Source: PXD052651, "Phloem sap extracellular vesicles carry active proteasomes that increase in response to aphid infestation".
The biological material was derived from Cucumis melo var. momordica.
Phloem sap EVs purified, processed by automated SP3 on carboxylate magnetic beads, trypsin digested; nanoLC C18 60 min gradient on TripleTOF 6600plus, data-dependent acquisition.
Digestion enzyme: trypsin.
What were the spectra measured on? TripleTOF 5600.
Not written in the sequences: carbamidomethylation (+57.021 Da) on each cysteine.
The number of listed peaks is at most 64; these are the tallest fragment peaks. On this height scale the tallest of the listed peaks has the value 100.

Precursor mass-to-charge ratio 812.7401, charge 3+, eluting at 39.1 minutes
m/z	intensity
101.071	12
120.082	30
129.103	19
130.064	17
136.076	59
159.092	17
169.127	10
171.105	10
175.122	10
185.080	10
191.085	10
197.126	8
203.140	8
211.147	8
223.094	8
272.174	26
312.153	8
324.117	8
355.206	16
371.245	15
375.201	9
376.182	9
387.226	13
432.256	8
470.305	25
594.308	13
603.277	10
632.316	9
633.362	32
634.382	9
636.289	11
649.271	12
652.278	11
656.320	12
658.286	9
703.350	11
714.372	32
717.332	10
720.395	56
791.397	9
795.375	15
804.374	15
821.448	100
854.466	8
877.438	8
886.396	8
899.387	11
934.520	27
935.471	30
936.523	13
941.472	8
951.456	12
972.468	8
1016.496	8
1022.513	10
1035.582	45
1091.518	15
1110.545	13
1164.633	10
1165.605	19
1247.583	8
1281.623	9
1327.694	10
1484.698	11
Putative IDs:
  YSQKEWLSSYETLTSYVVPR | confident, 99%
Error: -1.0 ppm | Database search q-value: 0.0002 | Organism: Cucumis melo | Observed mass: 2435.198 Da | Stretches of unproven order: Y1-E5, W6-L7
Annotated peaks:
* 101.071 = immonium Q
* 136.076 = immonium Y
* 159.092 = immonium W
* 175.122 = y(1)
* 272.174 = y(2)
* 371.245 = y(3)
* 470.305 = y(4)
* 633.362 = y(5)
* 636.289 = b(5)
* 720.395 = y(6)
* 804.374 = b(6)-H2O
* 821.448 = y(7)
* 934.520 = y(8)
* 935.471 = b(7)
* 1022.513 = b(8)
* 1035.582 = y(9)
* 1091.518 = b(9)-H2O
* 1164.633 = y(10)
* 1327.694 = y(11)
* 1484.698 = b(12)-H2O